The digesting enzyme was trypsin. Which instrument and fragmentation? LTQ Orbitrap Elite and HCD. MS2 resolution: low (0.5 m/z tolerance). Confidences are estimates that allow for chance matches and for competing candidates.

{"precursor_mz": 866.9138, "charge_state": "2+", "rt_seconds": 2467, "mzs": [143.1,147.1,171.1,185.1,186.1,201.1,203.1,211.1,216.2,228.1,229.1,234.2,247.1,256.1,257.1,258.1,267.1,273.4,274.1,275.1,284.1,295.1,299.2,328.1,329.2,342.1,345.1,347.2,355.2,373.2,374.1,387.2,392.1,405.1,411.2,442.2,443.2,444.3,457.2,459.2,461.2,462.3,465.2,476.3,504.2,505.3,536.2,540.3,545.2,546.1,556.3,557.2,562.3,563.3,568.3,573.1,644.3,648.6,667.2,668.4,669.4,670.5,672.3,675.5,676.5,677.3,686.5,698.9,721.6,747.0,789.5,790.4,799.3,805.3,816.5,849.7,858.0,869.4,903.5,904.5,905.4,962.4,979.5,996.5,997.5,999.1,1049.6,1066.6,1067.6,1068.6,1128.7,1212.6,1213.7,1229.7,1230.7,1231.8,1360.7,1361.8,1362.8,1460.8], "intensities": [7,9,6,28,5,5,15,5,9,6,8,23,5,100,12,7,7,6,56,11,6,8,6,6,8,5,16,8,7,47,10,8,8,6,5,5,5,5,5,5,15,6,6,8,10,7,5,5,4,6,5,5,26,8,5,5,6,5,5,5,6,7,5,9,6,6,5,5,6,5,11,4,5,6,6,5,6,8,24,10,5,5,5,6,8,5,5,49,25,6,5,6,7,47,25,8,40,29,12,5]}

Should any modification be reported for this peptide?
No, nothing to report.

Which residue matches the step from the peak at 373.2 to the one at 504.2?
The residue matching the gap of 131.0 is methionine (M), residue mass 131.0.

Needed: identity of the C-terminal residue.
Lysine, K.

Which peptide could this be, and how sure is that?
DSAVMYYNNLTNISK
Certainty: 99%

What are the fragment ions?
ion	m/z
y1	147.1
y2	234.2
y3	347.2
y4	461.2
y5	562.3
y6	675.5
y7	789.5
y8	903.5
y9	1066.6
y10	1229.7
y11	1360.7
b2	203.1
b3	274.1
b4	373.2
b5	504.2
y2-18	216.2
y3-18	329.2
y4-17	444.3
y5-17	545.2
y9-17	1049.6
y10-17	1212.6
b2-18	185.1
b3-18	256.1
b4-18	355.2
a4	345.1
a5	476.3
precursor-18^2+	858.0
b4 M+1	374.1
y4 M+1	462.3
y5 M+1	563.3
y7 M+1	790.4
y8 M+1	904.5
y9 M+1	1067.6
y10 M+1	1230.7
y11 M+1	1361.8

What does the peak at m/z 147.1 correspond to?
The peak at m/z 147.1 is the ion y1, which here means the last residue (K), charge 1+.